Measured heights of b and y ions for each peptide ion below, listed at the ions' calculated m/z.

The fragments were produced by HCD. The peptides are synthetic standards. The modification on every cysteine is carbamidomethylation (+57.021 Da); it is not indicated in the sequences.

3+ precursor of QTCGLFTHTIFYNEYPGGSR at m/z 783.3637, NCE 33
175.119; 128 "y1+"
230.114; 76 "b2+"
237.127; 169 "y5++"
262.151; 12 "y2+"
318.659; 16 "y6++"
376.194; 130 "y4+"
390.144; 17 "b3+"
473.247; 999 "y5+"
636.310; 441 "y6+"
765.353; 187 "y7+"
770.863; 23 "y13++"
879.396; 367 "y8+"
951.463; 16 "y16++"
979.973; 20 "y17++"
1042.459; 309 "y9+"
1059.989; 52 "y18++"
1087.486; 17 "b19++"
1189.527; 353 "y10+"
1302.611; 117 "y11+"
1403.659; 93 "y12+"
1540.718; 17 "y13+"

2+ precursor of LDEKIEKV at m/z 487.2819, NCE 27
118.086; 259 "y1+"
229.118; 940 "b2+"
246.181; 427 "y2+"
308.705; 32 "y5++"
358.161; 191 "b3+"
373.226; 999 "y6++"
375.224; 229 "y3+"
428.742; 488 "b7++"
430.740; 831 "y7++"
486.256; 337 "b4+"
488.308; 411 "y4+"
599.340; 276 "b5+"
616.403; 380 "y5+"
728.383; 545 "b6+"
745.445; 791 "y6+"
856.477; 179 "b7+"
860.472; 913 "y7+"

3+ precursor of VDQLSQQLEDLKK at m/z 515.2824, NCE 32
147.113; 521 "y1+"
194.650; 29 "y3++"
215.103; 999 "b2+"
252.163; 17 "y4++"
275.208; 516 "y2+"
316.684; 30 "y5++"
343.161; 732 "b3+"
373.226; 93 "y6++"
388.292; 532 "y3+"
437.256; 43 "y7++"
456.245; 206 "b4+"
501.285; 108 "y8++"
503.319; 524 "y4+"
543.277; 71 "b5+"
544.801; 801 "y9++"
601.343; 588 "y10++"
632.361; 807 "y5+"
665.372; 230 "y11++"
671.336; 69 "b6+"
699.367; 13 "b12++"
722.886; 762 "y12++"
745.445; 733 "y6+"
799.394; 53 "b7+"
873.504; 404 "y7+"
1001.563; 171 "y8+"
1088.595; 721 "y9+"
1201.679; 209 "y10+"

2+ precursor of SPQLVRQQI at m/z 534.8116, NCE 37
132.102; 77 "y1+"
185.092; 283 "b2+"
260.160; 26 "y2+"
313.151; 163 "b3+"
405.235; 26 "b7++"
426.235; 142 "b4+"
491.296; 86 "y8++"
544.320; 320 "y4+"
643.389; 844 "y5+"
681.404; 60 "b6+"
756.473; 999 "y6+"
809.463; 63 "b7+"
884.531; 873 "y7+"
981.584; 42 "y8+"

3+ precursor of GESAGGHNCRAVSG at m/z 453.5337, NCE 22
163.071; 21 "y2+"
187.071; 175 "b2+"
274.103; 23 "b3+"
382.179; 3 "y7++"
450.709; 23 "y8++"
479.220; 15 "y9++"
489.278; 4 "y5+"
507.730; 193 "y10++"
543.249; 160 "y11++"
586.765; 999 "y12++"
598.765; 4 "b12++"
642.281; 18 "b13++"
649.309; 10 "y6+"
763.352; 21 "y7+"

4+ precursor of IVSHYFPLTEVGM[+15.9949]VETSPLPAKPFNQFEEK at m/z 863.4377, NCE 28
147.113; 118 "y1+"
213.160; 149 "b2+"
276.155; 121 "y2+"
405.198; 122 "y3+"
422.721; 180 "b7++"
529.787; 100 "b9++"
583.796; 108 "y9++"
594.308; 180 "b10++"
600.314; 281 "b5+"
667.841; 526 "y11++"
672.353; 197 "b12++"
703.350; 94 "y18+++"
747.382; 911 "b6+"
772.909; 404 "y13++"
794.368; 125 "y6+"
816.425; 365 "y14++"
866.949; 460 "y15++"
924.475; 75 "b25+++"
931.470; 999 "y16++"
957.519; 242 "b8+"
981.004; 392 "y17++"
1005.500; 86 "y26+++"
1038.489; 837 "y8+"
1054.522; 83 "y18++"
1058.567; 206 "b9+"
1083.033; 348 "y19++"
1132.567; 117 "y20++"
1166.584; 156 "y9+"
1187.609; 547 "b10+"
1286.678; 207 "b11+"
1334.674; 477 "y11+"
1343.699; 260 "b12+"
1544.811; 166 "y13+"

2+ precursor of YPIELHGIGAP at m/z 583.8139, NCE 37
116.071; 999 "y1+"
187.108; 104 "y2+"
244.129; 16 "y3+"
261.123; 131 "b2+"
357.213; 5 "y4+"
374.207; 27 "b3+"
377.200; 109 "b6++"
405.711; 223 "b7++"
453.756; 3 "y9++"
462.253; 26 "b8++"
490.764; 123 "b9++"
502.282; 17 "y10++"
503.250; 70 "b4+"
526.282; 5 "b10++"
551.294; 61 "y6+"
616.334; 58 "b5+"
664.378; 33 "y7+"
753.393; 58 "b6+"
793.420; 41 "y8+"
810.414; 164 "b7+"
906.504; 38 "y9+"
923.499; 31 "b8+"
980.520; 74 "b9+"
1003.557; 14 "y10+"
1051.557; 37 "b10+"

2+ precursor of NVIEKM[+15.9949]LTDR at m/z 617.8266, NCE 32
175.119; 297 "y1+"
214.119; 999 "b2+"
290.146; 47 "y2+"
327.203; 250 "b3+"
390.208; 177 "y6++"
391.194; 116 "y3+"
422.733; 31 "b7++"
454.729; 110 "y7++"
456.245; 64 "b4+"
504.278; 187 "y4+"
511.271; 573 "y8++"
560.805; 144 "y9++"
584.340; 12 "b5+"
651.313; 265 "y5+"
731.376; 18 "b6+"
779.408; 298 "y6+"
844.460; 476 "b7+"
908.451; 499 "y7+"
1021.535; 480 "y8+"
1060.534; 15 "b9+"
1120.603; 7 "y9+"

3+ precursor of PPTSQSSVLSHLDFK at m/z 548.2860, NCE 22
147.113; 30 "y1+"
294.181; 435 "y2+"
330.179; 13 "y5++"
373.695; 23 "y6++"
409.208; 7 "y3+"
430.237; 34 "y7++"
479.771; 16 "y8++"
511.251; 27 "b5+"
522.292; 29 "y4+"
523.287; 7 "y9++"
561.283; 34 "b11++"
598.283; 8 "b6+"
617.825; 15 "b12++"
659.351; 31 "y5+"
674.349; 17 "y12++"
675.338; 999 "b13++"
685.315; 35 "b7+"
724.873; 22 "y13++"
746.383; 75 "y6+"
748.873; 31 "b14++"
773.399; 88 "y14++"
784.384; 75 "b8+"
859.467; 43 "y7+"
897.468; 26 "b9+"
984.500; 8 "b10+"

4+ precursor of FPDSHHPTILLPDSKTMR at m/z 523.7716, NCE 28
175.119; 252 "y1+"
245.128; 737 "b2+"
311.671; 988 "y5++"
361.156; 97 "b6++"
407.207; 389 "y3+"
417.711; 345 "y7++"
457.927; 394 "y12+++"
474.253; 90 "y8++"
516.749; 83 "b9++"
573.291; 312 "b10++"
584.246; 196 "b5+"
616.653; 442 "y16+++"
622.334; 225 "y5+"
629.833; 285 "b11++"
649.004; 448 "y17+++"
678.359; 999 "b12++"
686.387; 109 "y12++"
735.872; 270 "b13++"
737.361; 122 "y6+"
834.414; 825 "y7+"
947.498; 100 "y8+"